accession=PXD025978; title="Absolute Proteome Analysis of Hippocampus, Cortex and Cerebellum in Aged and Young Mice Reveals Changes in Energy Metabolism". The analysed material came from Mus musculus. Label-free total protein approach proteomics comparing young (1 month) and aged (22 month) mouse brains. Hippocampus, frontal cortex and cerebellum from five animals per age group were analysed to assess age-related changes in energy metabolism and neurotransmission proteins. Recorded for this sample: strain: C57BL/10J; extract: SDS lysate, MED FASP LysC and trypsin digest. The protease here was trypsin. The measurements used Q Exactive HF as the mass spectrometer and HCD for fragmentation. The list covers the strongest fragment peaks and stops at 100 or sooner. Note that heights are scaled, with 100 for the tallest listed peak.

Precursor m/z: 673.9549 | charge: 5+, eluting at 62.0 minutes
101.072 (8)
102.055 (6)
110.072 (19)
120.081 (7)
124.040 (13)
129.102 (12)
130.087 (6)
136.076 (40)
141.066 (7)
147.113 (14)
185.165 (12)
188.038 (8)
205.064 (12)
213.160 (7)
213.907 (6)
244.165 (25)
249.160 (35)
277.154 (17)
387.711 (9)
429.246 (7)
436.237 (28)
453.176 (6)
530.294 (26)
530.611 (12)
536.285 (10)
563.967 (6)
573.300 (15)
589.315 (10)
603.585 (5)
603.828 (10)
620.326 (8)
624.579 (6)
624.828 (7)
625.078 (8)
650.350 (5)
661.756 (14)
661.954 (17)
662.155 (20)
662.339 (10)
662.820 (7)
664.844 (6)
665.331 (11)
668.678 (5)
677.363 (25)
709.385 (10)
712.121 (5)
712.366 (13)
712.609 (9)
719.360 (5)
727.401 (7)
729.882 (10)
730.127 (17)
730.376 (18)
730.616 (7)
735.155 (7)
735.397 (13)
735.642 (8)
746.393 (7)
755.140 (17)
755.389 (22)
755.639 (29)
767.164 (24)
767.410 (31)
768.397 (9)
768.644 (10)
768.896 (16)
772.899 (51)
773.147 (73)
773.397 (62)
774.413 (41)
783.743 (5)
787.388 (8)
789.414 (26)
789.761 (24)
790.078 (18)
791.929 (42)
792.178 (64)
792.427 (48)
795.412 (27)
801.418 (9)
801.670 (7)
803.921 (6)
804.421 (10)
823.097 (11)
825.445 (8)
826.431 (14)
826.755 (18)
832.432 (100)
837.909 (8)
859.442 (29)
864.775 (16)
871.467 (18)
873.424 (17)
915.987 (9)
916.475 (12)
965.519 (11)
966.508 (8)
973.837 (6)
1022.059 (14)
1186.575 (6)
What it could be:
* VLSVPRRNSVHGDGDQLVIHGEEPPFTNAPK (almost certain)
Precursor error: +3.1 ppm; Share of listed intensity explained: 35%; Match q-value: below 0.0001; Source protein: Tissue factor (F3, P20352); Protein positions: 101-131; Protein's organism: Mus musculus; Neutral mass: 3364.738 Da
Annotation:
| m/z | ion |
|---|---|
| 147.113 | y1 |
| 244.165 | y2 |
| 429.246 | y4 |
| 530.294 | y5 |
| 677.363 | y6 |
| 774.413 | y7 |
| 387.711 | y7++ |
| 871.467 | y8 |
| 436.237 | y8++ |
| 1186.575 | y11 |
| 768.397 | y14++ |
| 213.160 | b2 |
| 709.385 | b13++ |
| 795.412 | b15++ |
| 530.611 | b15+++ |
| 859.442 | b16++ |
| 573.300 | b16+++ |
| 915.987 | b17++ |
| 965.519 | b18++ |
| 1022.059 | b19++ |
| 727.401 | b20+++ |
| 789.414 | b22+++ |
| 832.432 | b23+++ |
| 864.775 | b24+++ |
| 129.102 | y1-H2O |
| 130.087 | y1-NH3 |
| 185.165 | a2 |
| 453.176 | int. HGEE |
| 101.072 | immonium Q |
| 102.055 | immonium E |
| 110.072 | immonium H |
| 120.081 | immonium F |
| 768.896 | y14++ 13C |